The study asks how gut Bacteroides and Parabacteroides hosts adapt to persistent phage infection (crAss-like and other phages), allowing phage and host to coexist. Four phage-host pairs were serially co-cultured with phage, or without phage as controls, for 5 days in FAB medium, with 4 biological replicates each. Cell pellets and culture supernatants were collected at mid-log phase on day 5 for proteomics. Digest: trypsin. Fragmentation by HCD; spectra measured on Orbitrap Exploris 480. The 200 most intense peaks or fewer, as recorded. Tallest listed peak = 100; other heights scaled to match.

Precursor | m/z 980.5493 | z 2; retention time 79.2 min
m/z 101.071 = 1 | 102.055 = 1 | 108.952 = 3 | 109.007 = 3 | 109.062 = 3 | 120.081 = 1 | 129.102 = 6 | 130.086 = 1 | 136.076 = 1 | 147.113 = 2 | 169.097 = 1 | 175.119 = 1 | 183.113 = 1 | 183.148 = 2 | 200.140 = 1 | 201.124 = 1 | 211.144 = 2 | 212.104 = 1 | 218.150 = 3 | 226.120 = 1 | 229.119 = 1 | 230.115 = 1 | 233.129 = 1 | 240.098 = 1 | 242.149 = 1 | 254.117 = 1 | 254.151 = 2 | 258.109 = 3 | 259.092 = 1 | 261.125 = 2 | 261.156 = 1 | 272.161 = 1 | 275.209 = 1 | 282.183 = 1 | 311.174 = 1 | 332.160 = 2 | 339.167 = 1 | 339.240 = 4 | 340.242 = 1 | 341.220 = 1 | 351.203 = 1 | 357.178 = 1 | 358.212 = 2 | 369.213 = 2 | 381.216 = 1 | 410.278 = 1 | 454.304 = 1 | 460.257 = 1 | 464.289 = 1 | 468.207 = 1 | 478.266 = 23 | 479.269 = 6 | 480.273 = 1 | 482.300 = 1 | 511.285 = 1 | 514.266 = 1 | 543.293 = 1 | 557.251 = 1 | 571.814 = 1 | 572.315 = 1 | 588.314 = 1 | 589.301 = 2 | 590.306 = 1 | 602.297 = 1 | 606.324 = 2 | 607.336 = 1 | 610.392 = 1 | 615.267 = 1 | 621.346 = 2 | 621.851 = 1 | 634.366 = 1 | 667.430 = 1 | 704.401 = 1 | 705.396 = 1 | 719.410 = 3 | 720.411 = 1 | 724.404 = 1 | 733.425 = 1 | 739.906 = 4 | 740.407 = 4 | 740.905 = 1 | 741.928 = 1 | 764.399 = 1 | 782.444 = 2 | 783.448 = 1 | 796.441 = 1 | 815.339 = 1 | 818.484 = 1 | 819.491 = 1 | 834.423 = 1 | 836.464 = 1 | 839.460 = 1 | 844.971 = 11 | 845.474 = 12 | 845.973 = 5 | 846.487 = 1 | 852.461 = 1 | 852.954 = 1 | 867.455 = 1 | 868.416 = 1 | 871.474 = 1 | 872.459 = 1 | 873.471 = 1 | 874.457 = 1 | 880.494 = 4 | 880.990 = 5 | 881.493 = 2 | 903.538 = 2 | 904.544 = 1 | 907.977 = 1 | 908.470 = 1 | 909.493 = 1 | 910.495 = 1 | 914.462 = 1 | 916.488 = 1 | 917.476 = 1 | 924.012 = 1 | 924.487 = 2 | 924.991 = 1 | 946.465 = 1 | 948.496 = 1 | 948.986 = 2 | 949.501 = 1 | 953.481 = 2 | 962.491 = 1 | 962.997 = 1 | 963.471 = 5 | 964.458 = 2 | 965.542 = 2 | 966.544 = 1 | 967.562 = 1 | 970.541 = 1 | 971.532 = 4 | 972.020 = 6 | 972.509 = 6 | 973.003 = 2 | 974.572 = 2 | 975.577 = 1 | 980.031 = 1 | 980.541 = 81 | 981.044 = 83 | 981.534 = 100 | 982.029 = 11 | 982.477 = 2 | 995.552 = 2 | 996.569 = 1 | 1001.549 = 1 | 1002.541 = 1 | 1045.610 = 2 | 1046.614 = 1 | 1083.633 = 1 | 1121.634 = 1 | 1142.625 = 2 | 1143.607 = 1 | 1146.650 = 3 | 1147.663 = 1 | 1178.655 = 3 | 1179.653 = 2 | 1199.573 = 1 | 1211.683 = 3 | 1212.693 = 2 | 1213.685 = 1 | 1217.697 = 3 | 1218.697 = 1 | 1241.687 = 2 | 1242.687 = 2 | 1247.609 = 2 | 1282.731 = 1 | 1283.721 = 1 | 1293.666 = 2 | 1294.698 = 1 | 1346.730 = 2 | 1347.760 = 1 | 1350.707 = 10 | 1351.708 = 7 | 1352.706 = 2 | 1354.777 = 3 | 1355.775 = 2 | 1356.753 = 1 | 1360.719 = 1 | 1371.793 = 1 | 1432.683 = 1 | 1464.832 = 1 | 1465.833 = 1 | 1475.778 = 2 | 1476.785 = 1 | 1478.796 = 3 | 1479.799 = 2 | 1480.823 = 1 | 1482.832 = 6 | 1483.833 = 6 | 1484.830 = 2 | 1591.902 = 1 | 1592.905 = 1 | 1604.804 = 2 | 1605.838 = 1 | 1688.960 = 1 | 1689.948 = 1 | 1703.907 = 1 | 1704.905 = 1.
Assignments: 147.113 -> y1, 218.150 -> y2, 381.216 -> y3, 478.266 -> y4, 606.324 -> y5, 719.410 -> y6, 818.484 -> y7, 965.542 -> y8, 1121.634 -> y10, 1178.655 -> y11, 1293.666 -> y12, 1350.707 -> y13, 1478.796 -> y14, 739.906 -> y14^2+, 1591.902 -> y15, 796.441 -> y15^2+, 1688.960 -> y16, 844.971 -> y16^2+, 880.494 -> y17^2+, 924.012 -> y18^2+, 201.124 -> b2, 272.161 -> b3, 369.213 -> b4, 482.300 -> b5, 610.392 -> b6, 782.444 -> b8, 839.460 -> b9, 995.552 -> b11, 1142.625 -> b12, 571.814 -> b12^2+, 1241.687 -> b13, 621.346 -> b13^2+, 1354.777 -> b14, 1482.832 -> b15, 741.928 -> b15^2+, 129.102 -> y1-18, 130.086 -> y1-17, 200.140 -> y2-18, 460.257 -> y4-18, 589.301 -> y5-17, 836.464 -> y16-17^2+, 183.113 -> b2-18, 254.151 -> b3-18, 351.203 -> b4-18, 464.289 -> b5-18, 1464.832 -> b15-18, 341.220 -> a4, 454.304 -> a5, 967.562 -> a11, 971.532 -> precursor-18^2+, 169.097 -> int(AP), 183.148 -> int(PI-28), 211.144 -> int(PI), 226.120 -> int(QP), 233.129 -> int(PY-28), 242.149 -> int(LQ), 261.125 -> int(PY), 282.183 -> int(API), 332.160 -> int(PYA), 339.240 -> int(PIK), 410.278 -> int(APIK), 511.285 -> int(PIKGN[Deamidated]), 101.071 -> immonium Q, 120.081 -> immonium F, 136.076 -> immonium Y, 340.242 -> int(PIK) iso1, 479.269 -> y4 iso1, 480.273 -> y4 iso2, 572.315 -> b12^2+ iso1, 590.306 -> y5-17 iso1, 621.851 -> b13^2+ iso1, 720.411 -> y6 iso1, 740.407 -> y14^2+ iso1, 740.905 -> y14^2+ iso2, 783.448 -> b8 iso1, 819.491 -> y7 iso1, 845.474 -> y16^2+ iso1, 845.973 -> y16^2+ iso2, 880.990 -> y17^2+ iso1, 881.493 -> y17^2+ iso2, 966.544 -> y8 iso1, 1179.653 -> y11 iso1, 1242.687 -> b13 iso1, 1351.708 -> y13 iso1, 1352.706 -> y13 iso2, 1355.775 -> b14 iso1, 1465.833 -> b15-18 iso1, 1479.799 -> y14 iso1, 1483.833 -> b15 iso1, 1484.830 -> b15 iso2, 1592.905 -> y15 iso1
Leading candidate: LSAPIKGN[Deamidated]GGVFVLQPYAK
Probability: 99%
Chemical formula: C92H146N22O25; Intensity explained: 35%; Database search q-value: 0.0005; Precursor neutral mass: 1959.084 Da